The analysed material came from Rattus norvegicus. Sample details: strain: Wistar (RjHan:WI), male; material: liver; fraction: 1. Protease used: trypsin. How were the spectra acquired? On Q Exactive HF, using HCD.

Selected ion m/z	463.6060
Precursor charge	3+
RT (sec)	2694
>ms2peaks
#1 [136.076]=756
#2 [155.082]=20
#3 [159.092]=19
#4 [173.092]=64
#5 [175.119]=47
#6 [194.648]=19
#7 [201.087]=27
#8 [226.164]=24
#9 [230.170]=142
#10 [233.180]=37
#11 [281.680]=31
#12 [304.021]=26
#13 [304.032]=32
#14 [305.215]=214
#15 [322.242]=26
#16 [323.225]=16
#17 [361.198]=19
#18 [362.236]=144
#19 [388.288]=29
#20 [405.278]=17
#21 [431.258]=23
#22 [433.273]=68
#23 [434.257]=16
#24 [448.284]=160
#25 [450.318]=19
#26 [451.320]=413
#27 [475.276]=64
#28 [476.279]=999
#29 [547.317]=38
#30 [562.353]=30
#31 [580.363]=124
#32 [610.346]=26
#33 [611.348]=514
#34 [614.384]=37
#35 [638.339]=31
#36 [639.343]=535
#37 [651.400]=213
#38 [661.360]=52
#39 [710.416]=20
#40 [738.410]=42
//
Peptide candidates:
  [TMTpro]-GNYVAEK[TMTpro], probability 99%
Molecular formula: C50[13C]14H103N11[15N]4O18
Calculated mass: 1387.7957 Da
Matched intensity: 84%
Bond coverage: 6 of 6
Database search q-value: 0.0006
Observed mass: 1387.796 Da
Order not shown by the fragments: none
Assigned peaks: [(136.076, "Y immonium"), (173.092, "int(AE-CO)"), (201.087, "int(AE)"), (226.164, "y1²⁺"), (281.680, "y2-H2O²⁺"), (305.215, "intact tag"), (362.236, "b1"), (448.284, "a2"), (451.320, "y1"), (476.279, "b2"), (562.353, "y2-H2O"), (580.363, "y2"), (611.348, "a3"), (639.343, "b3"), (651.400, "y3"), (710.416, "a4"), (738.410, "b4")]